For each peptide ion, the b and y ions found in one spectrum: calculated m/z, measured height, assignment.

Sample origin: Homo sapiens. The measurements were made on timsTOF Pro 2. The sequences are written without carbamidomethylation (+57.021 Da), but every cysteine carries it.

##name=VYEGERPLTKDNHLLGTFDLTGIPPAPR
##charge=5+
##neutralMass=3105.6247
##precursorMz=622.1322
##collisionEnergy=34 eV
392.182   52 <b3>
440.262   23 <y4>
537.314   100 <y5>
707.420   34 <y7>
944.484   31 <b8>

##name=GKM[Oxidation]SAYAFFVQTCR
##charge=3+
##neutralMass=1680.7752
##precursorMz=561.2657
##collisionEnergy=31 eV
335.150   28 <y2>
436.197   42 <y3>
564.256   100 <y4>
654.292   9 <b6>
663.324   87 <y5>
675.319   18 <y11^2>
725.329   45 <b7>
810.393   10 <y6>
872.397   25 <b8>
957.461   8 <y7>
1019.466   39 <b9>

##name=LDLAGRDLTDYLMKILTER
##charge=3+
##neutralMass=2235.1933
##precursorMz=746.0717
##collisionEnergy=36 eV
304.162   37 <y2>
342.202   42 <b3>
405.209   70 <y3>
445.760   84 <y7^2>
502.302   42 <y8^2>
518.293   100 <y4>
535.777   38 <b10^2>
583.834   43 <y9^2>
617.309   64 <b11^2>
626.362   10 <b6>
631.377   71 <y5>
641.347   32 <y10^2>
741.389   32 <b7>
748.413   22 <y12^2>
759.472   49 <y6>
859.961   38 <b15^2>
890.513   47 <y7>
912.488   17 <y15^2>
948.006   53 <y16^2>
955.521   9 <b9>
1003.597   28 <y8>
1004.548   49 <y17^2>
1062.062   18 <y18^2>
1070.548   54 <b10>
1233.611   44 <b11>
1346.695   37 <b12>

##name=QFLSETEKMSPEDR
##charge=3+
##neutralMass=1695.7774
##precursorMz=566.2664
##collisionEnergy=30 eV
258.624   25 <y4^2>
290.146   32 <y2>
302.140   4 <y5^2>
389.218   15 <b3>
419.188   3 <y3>
431.708   11 <y7^2>
476.250   3 <b4>
496.229   15 <y8^2>
516.241   76 <y4>
546.753   43 <y9^2>
547.763   7 <b9^2>
603.273   85 <y5>
605.293   9 <b5>
611.274   33 <y10^2>
654.790   87 <y11^2>
704.327   18 <b12^2>
711.332   10 <y12^2>
734.314   100 <y6>
862.409   11 <y7>
963.478   3 <b8>
991.451   10 <y8>
1092.499   6 <y9>
1221.542   12 <y10>
1308.574   3 <y11>

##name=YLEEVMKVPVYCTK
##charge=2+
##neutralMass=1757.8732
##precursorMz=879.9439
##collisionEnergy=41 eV
277.155   49 <b2>
406.197   69 <b3>
408.191   60 <y3>
535.240   60 <b4>
571.254   73 <y4>
634.308   55 <b5>
670.323   30 <y5>
765.349   25 <b6>
767.376   100 <y6>
866.444   58 <y7>
893.444   28 <b7>
992.512   26 <b8>
994.539   26 <y8>
1125.579   12 <y9>
1188.633   29 <b10>
1224.648   35 <y10>
1351.697   51 <b11>
1353.691   10 <y11>
1482.733   46 <y12>
1511.727   22 <b12>

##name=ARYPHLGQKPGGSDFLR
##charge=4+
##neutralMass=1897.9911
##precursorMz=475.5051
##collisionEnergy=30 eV
391.209   56 <b3>
424.717   71 <y8^2>
435.271   100 <y3>
488.262   40 <b4>
625.320   69 <b5>
637.330   36 <y5>
694.352   37 <y6>
848.426   33 <y8>
923.485   59 <b8>

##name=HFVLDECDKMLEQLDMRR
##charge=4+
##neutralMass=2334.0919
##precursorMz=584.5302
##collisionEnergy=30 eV
231.634   22 <y3^2>
285.135   44 <b2>
384.203   43 <b3>
409.719   64 <y6^2>
462.261   38 <y3>
474.240   75 <y7^2>
530.782   37 <y8^2>
577.287   17 <y4>
596.302   85 <y9^2>
612.314   29 <b5>
660.350   47 <y10^2>
690.372   20 <y5>
717.863   54 <y11^2>
741.357   20 <b6>
797.879   100 <y12^2>
862.400   27 <y13^2>
919.913   9 <y14^2>
976.455   11 <y15^2>
1060.557   59 <y8>
1144.509   9 <b9>

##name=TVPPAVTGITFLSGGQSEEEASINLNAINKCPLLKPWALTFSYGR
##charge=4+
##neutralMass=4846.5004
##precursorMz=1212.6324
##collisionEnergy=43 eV
466.266   33 <b5>
565.334   100 <b6>
666.382   52 <b7>
836.488   16 <b9>
1288.694   38 <y22^2>

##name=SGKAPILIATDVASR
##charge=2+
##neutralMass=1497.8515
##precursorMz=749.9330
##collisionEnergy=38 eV
273.156   10 <b3>
344.193   100 <b4>
432.257   35 <y4>
441.246   15 <b5>
547.283   6 <y5>
554.330   25 <b6>
648.331   5 <y6>
667.414   28 <b7>
719.368   28 <y7>
780.498   12 <b8>
832.452   46 <y8>
945.536   26 <y9>
952.583   17 <b10>
1058.620   33 <y10>
1155.673   42 <y11>
1166.678   6 <b12>
1226.710   29 <y12>

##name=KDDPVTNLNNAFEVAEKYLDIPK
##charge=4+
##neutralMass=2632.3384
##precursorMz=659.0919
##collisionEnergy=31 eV
328.666   35 <b6^2>
357.250   56 <y3>
359.156   47 <b3>
456.209   37 <b4>
499.251   21 <b9^2>
538.803   10 <y9^2>
555.277   38 <b5>
556.273   62 <b10^2>
588.337   100 <y10^2>
652.858   9 <y11^2>
656.325   45 <b6>
726.393   22 <y12^2>
748.424   55 <y6>
761.911   9 <y13^2>
770.368   29 <b7>
818.933   30 <y14^2>
875.954   39 <y15^2>
876.519   9 <y7>
883.452   65 <b8>
932.496   25 <y16^2>
943.468   56 <b17^2>
1005.562   44 <y8>
1076.599   17 <y9>
1175.667   41 <y10>
1304.710   17 <y11>
1451.778   18 <y12>

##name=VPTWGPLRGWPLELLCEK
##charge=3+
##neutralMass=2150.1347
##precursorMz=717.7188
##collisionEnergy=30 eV
298.176   73 <b3>
436.186   12 <y3>
484.255   90 <b4>
501.270   91 <y8^2>
549.270   37 <y4>
575.811   19 <b10^2>
662.354   12 <y5>
791.397   74 <y6>
805.940   100 <y13^2>
834.451   57 <y14^2>
904.481   14 <y7>
964.536   28 <b9>
978.014   100 <y16^2>
1001.534   12 <y8>
1026.540   53 <y17^2>
1150.616   15 <b10>

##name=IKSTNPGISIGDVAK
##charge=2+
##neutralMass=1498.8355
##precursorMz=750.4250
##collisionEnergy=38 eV
489.267   100 <y5>
544.309   75 <b5>
641.362   70 <b6>
689.383   86 <y7>
802.467   91 <y8>
811.467   16 <b8>
956.541   39 <y10>
1070.584   22 <y11>
1171.632   48 <y12>
1183.632   36 <b12>
1258.664   19 <y13>
1282.700   34 <b13>

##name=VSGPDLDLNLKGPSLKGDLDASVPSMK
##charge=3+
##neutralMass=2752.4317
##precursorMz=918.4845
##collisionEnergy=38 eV
456.209   30 <b5>
462.238   77 <y4>
561.307   34 <y5>
624.319   32 <y12^2>
684.320   36 <b7>
719.376   100 <y7>
801.414   32 <y16^2>
817.959   14 <b16^2>
834.403   42 <y8>
846.470   14 <b17^2>
911.447   14 <b9>
947.487   68 <y9>
1024.531   20 <b10>
1035.567   15 <y20^2>
1119.535   39 <y11>
1146.608   35 <b23^2>
1149.622   51 <y22^2>
1207.136   72 <y23^2>
1284.173   61 <y25^2>
1601.820   61 <y16>

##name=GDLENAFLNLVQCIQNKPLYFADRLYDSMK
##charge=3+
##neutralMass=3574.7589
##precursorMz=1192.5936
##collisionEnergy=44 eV
415.182   41 <b4>
529.225   51 <b5>
600.262   38 <b6>
747.331   19 <b7>
860.415   31 <b8>
930.969   53 <y15^2>
1131.556   69 <y18^2>
1186.610   15 <b11>
1195.585   31 <y19^2>
1245.119   31 <y20^2>
1245.593   84 <y10>
1358.683   43 <y22^2>
1488.759   15 <y24^2>
1524.278   21 <y25^2>
1587.784   100 <b14>